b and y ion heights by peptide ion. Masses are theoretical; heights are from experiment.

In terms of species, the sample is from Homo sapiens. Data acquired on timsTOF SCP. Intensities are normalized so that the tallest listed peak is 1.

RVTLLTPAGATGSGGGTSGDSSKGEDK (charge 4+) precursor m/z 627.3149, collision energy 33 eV
<pre>
342.724,0.84 b(6)++
448.204,0.31 y(4)
461.709,0.66 y(9)++
470.309,0.70 b(4)
505.225,0.70 y(10)++
576.299,0.54 y(5)
583.393,1.00 b(5)
612.771,0.75 y(13)++
641.281,0.75 y(14)++
663.331,0.52 y(6)
684.440,0.64 b(6)
684.797,0.47 y(15)++
713.308,0.32 y(16)++
750.363,0.16 y(7)
763.832,0.56 y(17)++
827.861,0.20 y(19)++
852.530,0.32 b(8)
863.380,0.73 y(20)++
909.552,0.41 b(9)
911.906,0.66 y(21)++
922.411,0.39 y(9)
1009.443,0.37 y(10)
</pre>

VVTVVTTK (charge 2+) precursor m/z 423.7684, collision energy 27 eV
<pre>
248.160,0.64 y(2)
300.192,0.33 b(3)
349.208,0.39 y(3)
448.277,0.55 y(4)
547.345,0.44 y(5)
648.393,1.00 y(6)
747.461,0.28 y(7)
</pre>

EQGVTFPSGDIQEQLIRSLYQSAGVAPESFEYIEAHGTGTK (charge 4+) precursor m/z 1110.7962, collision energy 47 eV
<pre>
414.198,0.25 b(4)
515.246,0.58 b(5)
600.310,0.42 y(6)
662.314,0.50 b(6)
671.347,0.11 y(7)
800.390,0.39 y(8)
833.391,0.66 y(15)++
868.910,0.54 y(16)++
913.474,0.20 y(9)
982.473,1.00 y(19)++
</pre>

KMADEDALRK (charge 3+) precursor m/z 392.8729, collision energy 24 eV
<pre>
366.206,0.63 y(6)++
416.298,0.58 y(3)
446.207,1.00 b(4)
487.335,0.95 y(4)
575.249,0.66 b(5)
602.362,0.40 y(5)
690.276,0.20 b(6)
731.405,0.55 y(6)
846.432,0.38 y(7)
917.469,0.41 y(8)
</pre>